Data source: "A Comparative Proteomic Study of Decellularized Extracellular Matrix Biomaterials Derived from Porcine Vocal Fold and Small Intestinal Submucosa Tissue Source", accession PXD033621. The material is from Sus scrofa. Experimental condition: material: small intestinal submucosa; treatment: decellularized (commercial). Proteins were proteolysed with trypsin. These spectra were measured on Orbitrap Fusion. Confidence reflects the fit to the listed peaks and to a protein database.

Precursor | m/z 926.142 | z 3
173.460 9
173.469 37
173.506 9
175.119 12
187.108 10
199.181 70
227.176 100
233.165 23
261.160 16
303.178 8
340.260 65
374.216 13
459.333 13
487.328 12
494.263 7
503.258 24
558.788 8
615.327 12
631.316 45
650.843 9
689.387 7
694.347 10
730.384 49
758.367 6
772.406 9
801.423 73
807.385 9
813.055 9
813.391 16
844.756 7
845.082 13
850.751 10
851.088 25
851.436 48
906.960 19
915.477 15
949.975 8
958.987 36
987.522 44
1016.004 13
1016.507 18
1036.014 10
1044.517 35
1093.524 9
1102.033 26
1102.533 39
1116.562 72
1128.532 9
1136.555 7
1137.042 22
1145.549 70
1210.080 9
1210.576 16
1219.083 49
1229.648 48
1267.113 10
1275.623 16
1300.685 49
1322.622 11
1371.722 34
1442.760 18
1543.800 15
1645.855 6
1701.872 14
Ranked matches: {"LLLFSDGNSQGTTAAAIEK(+58.01)AVQEAQR": 0.75}
Observed mass: 2775.404 Da
What each peak is:
- 175.119: y1
- 199.181: a2
- 227.176: b2
- 233.165: internal LF-CO
- 261.160: internal LF
- 303.178: y2
- 340.260: b3
- 374.216: y3
- 459.333: a4
- 487.328: b4
- 494.263: y8²⁺
- 503.258: y4
- 558.788: y9²⁺
- 615.327: y10²⁺
- 631.316: y5
- 650.843: y11²⁺
- 689.387: b6
- 730.384: y6
- 772.406: y14²⁺
- 801.423: y7
- 813.055: y23³⁺
- 813.391: y23³⁺ iso1
- 850.751: y24³⁺
- 851.088: y24³⁺ iso1
- 851.436: y16²⁺
- 906.960: y17-NH3²⁺
- 915.477: y17²⁺
- 949.975: y18-H2O²⁺
- 958.987: y18²⁺
- 987.522: y8
- 1016.004: y19²⁺
- 1016.507: y19²⁺ iso1
- 1036.014: y20-NH3²⁺
- 1044.517: y20²⁺
- 1093.524: y21-NH3²⁺
- 1102.033: y21²⁺
- 1102.533: y21²⁺ iso1
- 1116.562: y9
- 1137.042: y22-NH3²⁺
- 1145.549: y22²⁺
- 1210.080: y23-H2O²⁺
- 1210.576: y23-NH3²⁺
- 1219.083: y23²⁺
- 1229.648: y10
- 1267.113: y24-NH3²⁺
- 1275.623: y24²⁺
- 1300.685: y11
- 1371.722: y12
- 1442.760: y13
- 1543.800: y14
- 1701.872: y16